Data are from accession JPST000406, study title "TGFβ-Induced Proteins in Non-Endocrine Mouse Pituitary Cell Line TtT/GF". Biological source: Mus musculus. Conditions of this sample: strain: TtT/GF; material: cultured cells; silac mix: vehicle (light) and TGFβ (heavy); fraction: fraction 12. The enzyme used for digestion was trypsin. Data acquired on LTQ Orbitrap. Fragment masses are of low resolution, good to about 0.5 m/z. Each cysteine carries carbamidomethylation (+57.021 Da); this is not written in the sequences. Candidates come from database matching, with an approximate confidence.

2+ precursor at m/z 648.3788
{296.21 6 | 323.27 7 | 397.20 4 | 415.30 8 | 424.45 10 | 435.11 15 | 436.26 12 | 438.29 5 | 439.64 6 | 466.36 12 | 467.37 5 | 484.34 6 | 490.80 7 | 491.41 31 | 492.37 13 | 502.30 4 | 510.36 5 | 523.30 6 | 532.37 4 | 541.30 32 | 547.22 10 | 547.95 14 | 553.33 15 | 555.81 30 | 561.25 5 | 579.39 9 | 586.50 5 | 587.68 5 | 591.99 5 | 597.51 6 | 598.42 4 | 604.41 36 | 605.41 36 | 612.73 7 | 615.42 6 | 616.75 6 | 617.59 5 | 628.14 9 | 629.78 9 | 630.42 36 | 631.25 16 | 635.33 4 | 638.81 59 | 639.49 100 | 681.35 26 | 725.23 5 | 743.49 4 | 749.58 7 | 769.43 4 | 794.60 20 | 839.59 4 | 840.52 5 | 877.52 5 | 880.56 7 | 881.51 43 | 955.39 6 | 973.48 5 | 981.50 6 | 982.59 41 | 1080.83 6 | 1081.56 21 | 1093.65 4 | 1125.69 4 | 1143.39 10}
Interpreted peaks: 323.27 y3 +GLK(+6.02) | 424.45 y4 +T | 553.33 y5 +E | 681.35 y6 +Q | 794.60 y7 +L | 881.51 y8 +S | 982.59 y9 +T | 1081.56 y10 +V | 541.30 y10(2+) | 591.99 y11(2+) +T | 415.30 b4 | 502.30 b5 +S | 615.42 b6 +L | 743.49 b7 +Q | 973.48 b9 +ET | 296.21 b3-H2O | 397.20 b4-H2O | 484.34 b5-H2O | 597.51 b6-H2O | 1125.69 b11-H2O | 639.49 p-H2O(2+)
Hits:
* LTVTSLQETGLK(+6.02) | firm
Molecular formula: C50[13C]6H100N14O20
Theoretical neutral mass: 1294.7440 Da
Cleavages seen: 9 of 11
Protein's organism: Mus musculus
Order not shown by the fragments: G10-K12